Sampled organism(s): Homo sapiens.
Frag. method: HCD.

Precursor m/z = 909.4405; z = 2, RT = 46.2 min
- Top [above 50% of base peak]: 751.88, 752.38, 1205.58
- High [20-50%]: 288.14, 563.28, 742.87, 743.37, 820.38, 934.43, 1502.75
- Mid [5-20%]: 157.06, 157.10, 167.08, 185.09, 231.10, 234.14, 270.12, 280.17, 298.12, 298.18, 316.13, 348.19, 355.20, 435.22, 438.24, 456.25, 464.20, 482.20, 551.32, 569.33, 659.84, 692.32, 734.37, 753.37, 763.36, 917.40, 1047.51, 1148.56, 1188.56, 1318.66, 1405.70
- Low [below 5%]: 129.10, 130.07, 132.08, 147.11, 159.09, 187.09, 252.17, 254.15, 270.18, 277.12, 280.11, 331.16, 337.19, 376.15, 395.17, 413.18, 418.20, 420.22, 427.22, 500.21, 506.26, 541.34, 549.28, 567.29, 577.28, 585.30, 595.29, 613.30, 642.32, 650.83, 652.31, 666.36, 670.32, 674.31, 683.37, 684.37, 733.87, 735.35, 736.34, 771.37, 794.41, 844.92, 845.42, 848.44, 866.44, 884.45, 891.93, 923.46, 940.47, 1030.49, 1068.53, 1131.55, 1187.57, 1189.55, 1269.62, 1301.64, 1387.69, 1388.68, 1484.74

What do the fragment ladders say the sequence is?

Precursor m/z = 909.4405, charge = 2+, neutral mass = 1816.866 Da.

y-ion ladder, read starting at the C-terminus, from H2O plus a proton (19.018):
y1 147.11: +128.09 = K
y2 234.14: +87.03 = S
y3 348.19: +114.05 = N
y4 435.22: +87.03 = S
y5 506.26: +71.04 = A
y6 563.28: +57.02 = G
y7 692.32: +129.04 = E
y8 763.36: +71.04 = A
y9 820.38: +57.02 = G
y10 934.43: +114.05 = N
y11 1047.51: +113.08 = L/I
y12 1148.56: +101.05 = T
y13 1205.58: +57.02 = G
y14 1318.66: +113.08 = L/I
y15 1405.70: +87.04 = S
y16 1502.75: +97.05 = P
From the final y ion to the full peptide (MH+): 315.12 = a gap that could be E + W

With a proton (1.007) as the starting point, the b ladder from the N-terminus reads:
b2 316.13: +315.12 = a gap that could be E + W
b3 413.18: +97.05 = P
b4 500.21: +87.03 = S
b5 613.30: +113.09 = L/I
b6 670.32: +57.02 = G
b7 771.37: +101.05 = T
b8 884.45: +113.08 = L/I

These steps get as far as [315.12 Da]PSLGTLNGAEGASNSK, leaving the gaps open. L stands for leucine or isoleucine, which have the same mass.

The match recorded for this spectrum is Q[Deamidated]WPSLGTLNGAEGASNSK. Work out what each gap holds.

Gap 315.12 -> Q[Deamidated]W (315.122)
Whole peptide: calculated 1816.859 Da, measured 1816.866.

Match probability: 0.99
Identified fragments: 129.10 y1-H2O, 147.11 y1, 157.10 internal PS-CO, 159.09 Imm-W, 167.08 internal PS-H2O, 185.09 internal PS, 234.14 y2, 280.17 internal PSL-H2O, 288.14 a2, 298.12 b2-H2O, 298.18 internal PSL, 316.13 b2, 331.16 y3-NH3, 348.19 y3, 355.20 internal PSLG, 395.17 b3-H2O, 413.18 b3, 418.20 y4-NH3, 435.22 y4, 456.25 internal PSLGT, 482.20 b4-H2O, 500.21 b4, 506.26 y5, 563.28 y6, 569.33 internal PSLGTL, 585.30 a5, 595.29 b5-H2O, 613.30 b5, 650.83 y14-H2O^2, 652.31 b6-H2O, 659.84 y14^2, 670.32 b6, 674.31 y7-H2O, 692.32 y7, 742.87 y16-H2O^2, 743.37 y16-NH3^2, 751.88 y16^2, 752.38 y16^2 M+1, 753.37 b7-H2O, 763.36 y8, 771.37 b7, 820.38 y9, 844.92 y17^2, 845.42 y17^2 M+1, 866.44 b8-H2O, 884.45 b8, 917.40 y10-NH3, 934.43 y10, 1030.49 y11-NH3, 1047.51 y11, 1148.56 y12, 1187.57 y13-H2O, 1205.58 y13, 1301.64 y14-NH3, 1318.66 y14, 1387.69 y15-H2O, 1388.68 y15-NH3, 1405.70 y15, 1484.74 y16-H2O, 1502.75 y16